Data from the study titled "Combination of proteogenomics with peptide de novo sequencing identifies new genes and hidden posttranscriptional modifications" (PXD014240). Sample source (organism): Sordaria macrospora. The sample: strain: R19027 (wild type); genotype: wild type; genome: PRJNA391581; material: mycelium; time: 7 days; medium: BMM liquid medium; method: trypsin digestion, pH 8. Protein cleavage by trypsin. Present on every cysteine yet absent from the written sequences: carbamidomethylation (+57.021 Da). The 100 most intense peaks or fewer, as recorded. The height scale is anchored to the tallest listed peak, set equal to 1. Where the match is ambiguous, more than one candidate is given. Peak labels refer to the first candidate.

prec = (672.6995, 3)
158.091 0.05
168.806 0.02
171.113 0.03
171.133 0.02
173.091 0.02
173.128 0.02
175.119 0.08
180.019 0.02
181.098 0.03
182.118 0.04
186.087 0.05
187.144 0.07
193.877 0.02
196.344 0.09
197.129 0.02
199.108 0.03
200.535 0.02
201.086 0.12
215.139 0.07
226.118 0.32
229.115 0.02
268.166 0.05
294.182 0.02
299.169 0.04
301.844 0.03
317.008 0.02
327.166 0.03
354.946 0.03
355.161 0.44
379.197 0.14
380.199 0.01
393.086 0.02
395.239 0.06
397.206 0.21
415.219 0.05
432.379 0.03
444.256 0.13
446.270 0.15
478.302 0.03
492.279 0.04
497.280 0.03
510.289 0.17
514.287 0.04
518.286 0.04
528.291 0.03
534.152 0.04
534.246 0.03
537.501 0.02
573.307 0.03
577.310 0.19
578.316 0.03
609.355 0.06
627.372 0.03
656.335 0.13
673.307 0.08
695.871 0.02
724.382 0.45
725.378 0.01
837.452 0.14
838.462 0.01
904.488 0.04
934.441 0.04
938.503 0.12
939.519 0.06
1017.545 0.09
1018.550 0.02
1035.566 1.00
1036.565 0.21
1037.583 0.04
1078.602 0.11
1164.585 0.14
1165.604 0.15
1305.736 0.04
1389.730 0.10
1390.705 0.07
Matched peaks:
y(9): 1035.566
y(6): 724.382
int PQE: 355.161
int PQ: 226.118
b(4)-H2O: 397.206
y(9) isotope: 1036.565
y(5): 577.310
b(5)-H2O: 510.289
y(4): 446.270
y(7): 837.452
b(2): 201.086
y(8): 938.503
y(12): 1389.730
y(9)-H2O: 1017.545
y(1): 175.119
int IT-CO: 187.144
int IT: 215.139
b(6)-H2O: 609.355
b(4): 415.219
y(1)-NH3: 158.091
y(9)++: 518.286
int PT-H2O: 181.098
int PT: 199.108
b(6): 627.372
y(5) isotope: 578.316
int PT-CO: 171.113
y(9)-H2O isotope: 1018.550
int VP: 197.129
a(2): 173.091
y(7) isotope: 838.462
Suggested sequence: EAITIVPQEPTLFMGTIR
Est. probability: 99%
Alternatives: none
Calculated mass: 2015.0761 Da | Explained intensity: 67% | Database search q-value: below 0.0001
Likely interfering peptide: NAIITGAAGGIGLETSILFAK, charge 3, m/z 673.05; its peaks: b(2) 186.087, b(3) 299.169, y(4) 478.302, b(11) 939.519, y(13) 1305.736